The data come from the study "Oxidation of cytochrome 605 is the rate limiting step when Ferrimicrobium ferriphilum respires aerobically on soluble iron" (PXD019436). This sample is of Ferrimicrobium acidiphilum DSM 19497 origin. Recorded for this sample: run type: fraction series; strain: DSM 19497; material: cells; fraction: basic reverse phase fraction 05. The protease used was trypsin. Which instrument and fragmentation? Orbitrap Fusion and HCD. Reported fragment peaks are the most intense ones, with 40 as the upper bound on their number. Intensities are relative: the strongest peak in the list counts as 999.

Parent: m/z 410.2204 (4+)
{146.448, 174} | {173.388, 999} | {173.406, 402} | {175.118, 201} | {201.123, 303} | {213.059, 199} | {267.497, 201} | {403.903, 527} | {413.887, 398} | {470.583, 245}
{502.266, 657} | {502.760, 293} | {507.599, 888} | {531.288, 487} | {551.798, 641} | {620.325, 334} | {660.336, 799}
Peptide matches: {"VEGIHVGASKEDQLR": "99%"}
Molecular formula: C69H116N22O24; Error: -0.5 ppm; Share of listed intensity explained: 52%; Cleavages seen: 7 of 14; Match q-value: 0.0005; Protein match: Multifunctional 2-oxoglutarate metabolism enzyme (kgd, A0A0D8FS52); Taxon: Ferrimicrobium acidiphilum; Observed mass: 1636.852 Da
Assigned peaks:
y1: 175.118
y4: 531.288
y5: 660.336
y9^2: 502.266
y10^2: 551.798
y11^2: 620.325
y11^3: 413.887
y13^3: 470.583
a2: 201.123